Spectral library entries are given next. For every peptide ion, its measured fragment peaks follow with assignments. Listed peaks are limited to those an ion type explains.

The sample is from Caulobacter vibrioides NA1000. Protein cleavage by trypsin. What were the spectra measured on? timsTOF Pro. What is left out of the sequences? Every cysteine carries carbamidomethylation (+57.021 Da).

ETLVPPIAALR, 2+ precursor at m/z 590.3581
[949.624, 0.026] <y9>; [836.535, 0.062] <y8>; [737.469, 1.000] <y7>; [720.442, 0.037] <y7-NH3>; [640.415, 0.108] <y6>; [543.363, 0.023] <y5>; [443.248, 0.023] <b4>; [430.276, 0.029] <y4>; [415.254, 0.024] <a4>; [344.182, 0.081] <b3>
[326.171, 0.137] <b3-H2O>; [320.712, 0.016] <y6 2+>; [231.098, 0.031] <b2>; [213.085, 0.019] <b2-H2O>
Certainty: confident

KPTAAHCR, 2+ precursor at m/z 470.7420
[940.479, 0.329] <parent>; [812.383, 1.000] <y7>; [795.361, 0.071] <y7-NH3>; [715.333, 0.309] <y6>; [697.316, 0.060] <y6-H2O>; [614.282, 0.796] <y5>; [597.255, 0.026] <y5-NH3>; [543.249, 0.251] <y4>; [526.222, 0.031] <y4-NH3>; [478.243, 0.061] <internal PTAAH>
[461.737, 0.069] <parent-H2O 2+>; [455.181, 0.032] <y3-NH3>; [358.167, 0.041] <y6 2+>; [335.149, 0.070] <y2>
Certainty: confident

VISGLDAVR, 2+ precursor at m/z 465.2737
[830.475, 0.228] <y8>; [717.391, 1.000] <y7>; [656.362, 0.238] <b7>; [630.362, 0.098] <y6>; [585.333, 0.067] <b6>; [556.305, 0.044] <y5-NH3>; [357.217, 0.114] <b4>; [345.228, 0.140] <y3>
Certainty: confident